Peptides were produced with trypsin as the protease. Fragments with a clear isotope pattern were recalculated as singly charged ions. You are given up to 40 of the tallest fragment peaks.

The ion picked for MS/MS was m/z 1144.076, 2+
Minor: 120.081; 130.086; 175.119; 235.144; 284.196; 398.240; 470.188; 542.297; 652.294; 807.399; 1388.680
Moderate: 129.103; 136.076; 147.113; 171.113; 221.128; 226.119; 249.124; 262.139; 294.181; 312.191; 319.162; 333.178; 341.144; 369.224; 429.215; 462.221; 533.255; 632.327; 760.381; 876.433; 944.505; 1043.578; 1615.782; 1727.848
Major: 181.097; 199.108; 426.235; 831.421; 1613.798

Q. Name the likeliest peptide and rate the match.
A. TFPTINPQDETVIAQVAEADK
Probability: 0.99
Also possible: none found

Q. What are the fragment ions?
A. 147.113 y1; 262.139 y2; 333.178 y3; 462.221 y4; 533.255 y5; 632.327 y6; 760.381 y7; 831.421 y8; 944.505 y9; 1043.578 y10; 1388.680 y13; 1613.798 y15; 807.399 y15++; 1727.848 y16; 249.124 b2; 129.103 y1-H2O; 130.086 y1-NH3; 429.215 b4-H2O; 542.297 b5-H2O; 221.128 a2; 171.113 internal-VA; 181.097 internal-PT-H2O; 199.108 internal-PT; 226.119 internal-PQ; 284.196 internal-VIA; 294.181 internal-PTI-H2O; 312.191 internal-PTI; 341.144 internal-PQD; 426.235 internal-PTIN; 470.188 internal-PQDE; 120.081 immonium F

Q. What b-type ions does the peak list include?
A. b2.

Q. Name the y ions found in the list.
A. y1, y2, y3, y4, y5, y6, y7, y8, y9, y10, y13, y15 and y16.

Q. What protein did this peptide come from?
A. SFRICE_008686 (SFRICE_008686, A0A2H1VX41, Spodoptera frugiperda), residues 25 to 45; it is shared, with other genes numbering 1.